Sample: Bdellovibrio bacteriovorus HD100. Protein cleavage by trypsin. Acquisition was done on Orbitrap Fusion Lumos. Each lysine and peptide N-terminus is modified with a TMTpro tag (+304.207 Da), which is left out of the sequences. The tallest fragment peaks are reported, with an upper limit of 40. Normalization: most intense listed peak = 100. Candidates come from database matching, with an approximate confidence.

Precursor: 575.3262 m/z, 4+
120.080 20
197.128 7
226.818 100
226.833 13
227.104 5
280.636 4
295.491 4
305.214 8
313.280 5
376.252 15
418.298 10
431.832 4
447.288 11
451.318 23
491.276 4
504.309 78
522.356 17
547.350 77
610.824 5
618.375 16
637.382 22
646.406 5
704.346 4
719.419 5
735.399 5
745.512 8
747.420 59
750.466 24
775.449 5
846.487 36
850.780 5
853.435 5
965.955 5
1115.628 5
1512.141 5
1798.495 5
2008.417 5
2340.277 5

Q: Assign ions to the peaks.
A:
imm. F: 120.080
int(PV): 197.128
intact tag: 305.214
b(1): 418.298
y(1): 451.318
y(2): 522.356
b(3): 618.375
y(3): 637.382
b(4): 747.420
y(4): 750.466
b(5): 846.487

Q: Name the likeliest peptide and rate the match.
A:
- IEAEVFSSANPVLDAK, high

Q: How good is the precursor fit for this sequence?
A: With a calculated m/z of 575.3264, the error comes to -0.3 ppm.